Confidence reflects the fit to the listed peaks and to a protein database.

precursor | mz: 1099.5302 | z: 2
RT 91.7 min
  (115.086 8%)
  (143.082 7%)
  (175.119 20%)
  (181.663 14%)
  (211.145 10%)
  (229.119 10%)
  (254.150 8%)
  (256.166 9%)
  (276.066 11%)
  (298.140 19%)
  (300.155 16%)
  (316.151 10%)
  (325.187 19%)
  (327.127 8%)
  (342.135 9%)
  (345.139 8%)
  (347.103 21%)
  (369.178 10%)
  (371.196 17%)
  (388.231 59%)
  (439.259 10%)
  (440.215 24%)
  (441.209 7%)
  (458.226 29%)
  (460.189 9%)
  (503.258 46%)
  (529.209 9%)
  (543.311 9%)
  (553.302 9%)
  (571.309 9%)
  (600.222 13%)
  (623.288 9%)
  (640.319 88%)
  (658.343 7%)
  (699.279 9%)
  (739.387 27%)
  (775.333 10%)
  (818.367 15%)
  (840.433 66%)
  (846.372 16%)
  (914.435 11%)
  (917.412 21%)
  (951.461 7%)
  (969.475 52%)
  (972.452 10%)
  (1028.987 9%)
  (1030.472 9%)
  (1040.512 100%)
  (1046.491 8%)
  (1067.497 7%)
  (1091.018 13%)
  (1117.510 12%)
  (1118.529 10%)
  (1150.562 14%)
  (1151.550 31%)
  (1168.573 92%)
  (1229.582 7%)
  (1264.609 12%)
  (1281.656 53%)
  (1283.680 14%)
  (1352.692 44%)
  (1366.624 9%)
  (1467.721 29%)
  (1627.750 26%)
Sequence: AALDSLC(cam)DALQAETVHDNVR (confidence 99%)
Elemental formula: C90H148N28O34S
Calculated mass: 2197.0433 Da
Error: +1.1 ppm
Backbone bonds with an ion: 17 of 19
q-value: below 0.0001
From protein: Uncharacterized oxidoreductase Rv1543 (Rv1543, P9WGS1)
Protein's organism: Mycobacterium tuberculosis
Order not fixed by the main ion series: N18-V19
Ions assigned: a2 at 115.086, b2 at 143.082, y1 at 175.119, int. LD at 229.119, b3 at 256.166, int. C(cam)D at 276.066, int. LDS-H2O at 298.140, int. ALD at 300.155, int. LDS at 316.151, int. C(cam)DA at 347.103, b4 at 371.196, y3 at 388.231, b5-H2O at 440.215, b5 at 458.226, int. LC(cam)DA at 460.189, y4 at 503.258, a6 at 543.311, b6-H2O at 553.302, b6 at 571.309, y5-NH3 at 623.288, y5 at 640.319, y6 at 739.387, a8 at 818.367, y7 at 840.433, b8 at 846.372, y16 2+ at 914.435, b9 at 917.412, y8-H2O at 951.461, y8 at 969.475, y9 at 1040.512, prec-NH3 2+ at 1091.018, y10-H2O at 1150.562, y10-NH3 at 1151.550, y10 at 1168.573, b12 at 1229.582, y11 at 1281.656, y12 at 1352.692, y13 at 1467.721, y14 at 1627.750

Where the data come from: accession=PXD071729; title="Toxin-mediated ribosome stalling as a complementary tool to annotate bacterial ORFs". In terms of species, the sample is from Mycobacterium tuberculosis H37Rv. Proteolytic enzyme: trypsin. Instrument | Orbitrap Eclipse.